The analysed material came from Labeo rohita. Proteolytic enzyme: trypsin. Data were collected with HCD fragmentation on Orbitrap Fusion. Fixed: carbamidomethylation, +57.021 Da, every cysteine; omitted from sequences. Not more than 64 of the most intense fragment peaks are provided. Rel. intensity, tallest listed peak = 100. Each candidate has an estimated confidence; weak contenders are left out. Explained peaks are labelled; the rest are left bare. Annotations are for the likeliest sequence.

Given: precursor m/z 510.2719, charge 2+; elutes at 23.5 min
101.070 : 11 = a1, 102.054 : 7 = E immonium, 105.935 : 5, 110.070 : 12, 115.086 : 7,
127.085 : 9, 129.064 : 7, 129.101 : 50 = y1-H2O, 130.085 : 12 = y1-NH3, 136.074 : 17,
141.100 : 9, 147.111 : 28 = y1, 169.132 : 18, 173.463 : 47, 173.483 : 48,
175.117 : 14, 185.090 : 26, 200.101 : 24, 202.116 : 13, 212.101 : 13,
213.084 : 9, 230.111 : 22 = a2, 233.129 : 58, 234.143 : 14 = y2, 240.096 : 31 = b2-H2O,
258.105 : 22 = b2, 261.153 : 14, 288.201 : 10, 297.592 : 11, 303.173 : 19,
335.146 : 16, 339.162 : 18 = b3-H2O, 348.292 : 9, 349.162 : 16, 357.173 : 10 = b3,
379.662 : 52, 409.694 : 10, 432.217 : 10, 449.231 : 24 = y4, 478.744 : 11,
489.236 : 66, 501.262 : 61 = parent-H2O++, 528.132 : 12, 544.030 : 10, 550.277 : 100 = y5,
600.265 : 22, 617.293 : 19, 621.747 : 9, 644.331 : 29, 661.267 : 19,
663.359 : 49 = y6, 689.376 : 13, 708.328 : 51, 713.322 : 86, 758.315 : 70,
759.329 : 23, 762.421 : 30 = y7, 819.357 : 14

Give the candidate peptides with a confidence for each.
#1 QEVITTNSK [0.99]